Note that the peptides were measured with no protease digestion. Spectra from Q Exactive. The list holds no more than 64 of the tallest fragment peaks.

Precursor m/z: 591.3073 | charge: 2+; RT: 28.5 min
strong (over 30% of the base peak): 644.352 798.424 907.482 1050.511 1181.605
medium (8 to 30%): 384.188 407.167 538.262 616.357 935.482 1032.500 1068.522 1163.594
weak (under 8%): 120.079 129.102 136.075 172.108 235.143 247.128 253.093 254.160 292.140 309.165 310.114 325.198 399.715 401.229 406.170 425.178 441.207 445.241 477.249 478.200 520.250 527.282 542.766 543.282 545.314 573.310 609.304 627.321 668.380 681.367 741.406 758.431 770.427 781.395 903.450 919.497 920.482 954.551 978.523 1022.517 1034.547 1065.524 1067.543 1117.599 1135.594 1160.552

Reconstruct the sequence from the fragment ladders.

Neutral mass 1180.600 Da (precursor m/z 591.3073, 2+).

y ions, from the C-terminus, starting at water plus a proton (19.018):
y2 247.128: +228.110 = possibly D + L/I, or E + V, or M + P
y3 384.188: +137.060 = H
y4 441.207: +57.019 = G
y5 538.262: +97.055 = P
y6 609.304: +71.042 = A
y8 781.395: +172.091 = possibly A + T
y10 1034.547: +253.152 = possibly P + R
From the final y ion to the full peptide (MH+): 147.06 = F

b series, read from the N-terminus, beginning at a proton (1.007):
b ion 401.229: +400.222 = an open gap
b ion 573.310: +172.081 = possibly A + T
b ion 644.352: +71.042 = A
b ion 741.406: +97.054 = P
b ion 798.424: +57.018 = G
b ion 935.482: +137.058 = H
b ion 1050.511: +115.029 = D
From the end of the b ladder to the whole peptide (MH+, less water): 113.09 = L/I

The steps fix F[253.152][172.081]APGHDL, where a mass stands for residues that they leave open. Leu and Ile weigh the same, so both are written L.

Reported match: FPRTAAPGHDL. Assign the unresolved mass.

- PR: calculated 253.154, observed 253.152
- TA: calculated 172.085, observed 172.081
Total: 1180.599 Da calculated, 1180.600 Da from the precursor.

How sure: high, 99%
Annotation:
120.079  immonium F
247.128  y2
253.093  int. HD
254.160  int. PR
292.140  int. PGH
310.114  int. GHD
384.188  y3
399.715  b8^2
401.229  b3
407.167  int. PGHD
441.207  y4
520.250  y5-H2O
538.262  y5
573.310  b5
609.304  y6
616.357  a6
627.321  b6-NH3
644.352  b6
741.406  b7
770.427  a8
781.395  y8
798.424  b8
935.482  b9
1022.517  a10
1032.500  b10-H2O
1034.547  y10
1050.511  b10
1181.605  parent